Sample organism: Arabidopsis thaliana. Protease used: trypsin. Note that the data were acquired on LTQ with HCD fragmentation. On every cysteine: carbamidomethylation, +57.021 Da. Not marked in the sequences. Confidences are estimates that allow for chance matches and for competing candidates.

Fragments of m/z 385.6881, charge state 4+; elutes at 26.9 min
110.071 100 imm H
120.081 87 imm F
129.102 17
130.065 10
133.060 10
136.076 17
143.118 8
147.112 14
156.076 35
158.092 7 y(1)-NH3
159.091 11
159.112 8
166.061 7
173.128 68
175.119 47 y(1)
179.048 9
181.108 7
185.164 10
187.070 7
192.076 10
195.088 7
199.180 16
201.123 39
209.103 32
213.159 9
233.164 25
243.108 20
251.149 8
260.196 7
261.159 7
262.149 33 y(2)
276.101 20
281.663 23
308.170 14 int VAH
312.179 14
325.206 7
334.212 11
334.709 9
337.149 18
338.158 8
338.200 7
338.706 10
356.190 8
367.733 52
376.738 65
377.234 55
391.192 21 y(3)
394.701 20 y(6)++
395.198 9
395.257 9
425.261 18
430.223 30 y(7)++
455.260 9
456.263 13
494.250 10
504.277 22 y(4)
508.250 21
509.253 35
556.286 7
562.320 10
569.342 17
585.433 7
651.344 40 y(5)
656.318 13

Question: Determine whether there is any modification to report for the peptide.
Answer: Nope.

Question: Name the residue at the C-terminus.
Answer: R, arginine.

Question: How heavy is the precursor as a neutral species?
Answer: Evaluating 4 × (m/z − 1.00728) gives 1538.723 Da.

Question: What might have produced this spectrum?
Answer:
#1 DQHNSVAHFLESR (confident)

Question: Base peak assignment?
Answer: m/z 110.071 is labelled imm H, which refers to the immonium ion of histidine.